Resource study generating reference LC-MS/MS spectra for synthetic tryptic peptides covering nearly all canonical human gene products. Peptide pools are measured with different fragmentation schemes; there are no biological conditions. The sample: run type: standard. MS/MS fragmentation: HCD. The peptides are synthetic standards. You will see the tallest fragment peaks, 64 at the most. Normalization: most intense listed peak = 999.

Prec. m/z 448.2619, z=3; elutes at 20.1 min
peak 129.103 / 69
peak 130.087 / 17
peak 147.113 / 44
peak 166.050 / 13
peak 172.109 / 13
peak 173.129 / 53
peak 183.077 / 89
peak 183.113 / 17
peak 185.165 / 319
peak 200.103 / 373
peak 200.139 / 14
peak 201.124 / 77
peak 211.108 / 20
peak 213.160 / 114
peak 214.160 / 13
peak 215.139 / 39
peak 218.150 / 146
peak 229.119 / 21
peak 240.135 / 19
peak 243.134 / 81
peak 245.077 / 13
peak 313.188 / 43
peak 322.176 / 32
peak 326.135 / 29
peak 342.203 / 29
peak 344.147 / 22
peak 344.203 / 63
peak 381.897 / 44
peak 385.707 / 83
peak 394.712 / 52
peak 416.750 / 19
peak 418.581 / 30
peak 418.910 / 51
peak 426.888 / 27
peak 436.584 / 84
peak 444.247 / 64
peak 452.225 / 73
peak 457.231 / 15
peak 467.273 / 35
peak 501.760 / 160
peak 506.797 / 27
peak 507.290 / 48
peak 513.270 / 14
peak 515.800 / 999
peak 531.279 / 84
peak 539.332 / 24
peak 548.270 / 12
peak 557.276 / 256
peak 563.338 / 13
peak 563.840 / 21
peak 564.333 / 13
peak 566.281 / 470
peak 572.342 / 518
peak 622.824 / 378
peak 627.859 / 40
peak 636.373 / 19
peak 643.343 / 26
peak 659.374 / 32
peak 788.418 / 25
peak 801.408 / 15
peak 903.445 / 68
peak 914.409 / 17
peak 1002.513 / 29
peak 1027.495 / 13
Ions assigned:
539.332  y5
416.750  y7++ +HR
467.273  y8++ +T
515.800  y9++ +P
344.203  y9+++
572.342  y10++ +L
381.897  y10+++
636.373  y11++ +Q
200.103  b2 +AQ
313.188  b3 +L
506.797  y9-H2O++
507.290  y9-NH3++
563.338  y10-H2O++
627.859  y11-NH3++
183.077  b2-NH3
172.109  a2
Proposed sequence: AQLPTHRPGLPR, 99%
PTMs: none
Precursor error: +0.7 ppm
Bond coverage: 6 of 11
Apparently also in the isolation window: VLEVDEKSPEAK [z=3] - y1 147.113, b2 213.160, y2 218.150, b3 342.203, y4 444.247, y5 531.279, y6 659.374, y7 788.418, y8 903.445, y9 1002.513